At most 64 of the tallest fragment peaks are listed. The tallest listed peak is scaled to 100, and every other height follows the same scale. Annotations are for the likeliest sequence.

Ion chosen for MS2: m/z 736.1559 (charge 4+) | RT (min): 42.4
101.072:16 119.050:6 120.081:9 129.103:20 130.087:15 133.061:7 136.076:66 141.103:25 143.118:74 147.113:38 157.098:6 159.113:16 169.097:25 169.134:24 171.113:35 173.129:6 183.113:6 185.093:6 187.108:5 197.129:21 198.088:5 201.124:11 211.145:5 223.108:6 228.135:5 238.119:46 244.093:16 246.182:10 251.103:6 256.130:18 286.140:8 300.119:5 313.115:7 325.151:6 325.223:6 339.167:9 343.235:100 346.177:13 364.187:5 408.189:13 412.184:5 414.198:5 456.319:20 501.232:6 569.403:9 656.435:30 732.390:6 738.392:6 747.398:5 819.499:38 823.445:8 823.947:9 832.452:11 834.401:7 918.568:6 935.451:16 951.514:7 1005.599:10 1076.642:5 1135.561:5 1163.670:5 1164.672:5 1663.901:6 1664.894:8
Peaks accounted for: none
Candidate: no reliable match
Neutral mass: 2940.594 Da

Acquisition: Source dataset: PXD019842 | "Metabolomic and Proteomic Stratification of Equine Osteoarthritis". The sample was prepared from Equus caballus. Sample conditions: material: synovial fluid; extract: native (no depletion). Digestion enzyme: trypsin. What were the spectra measured on? Q Exactive.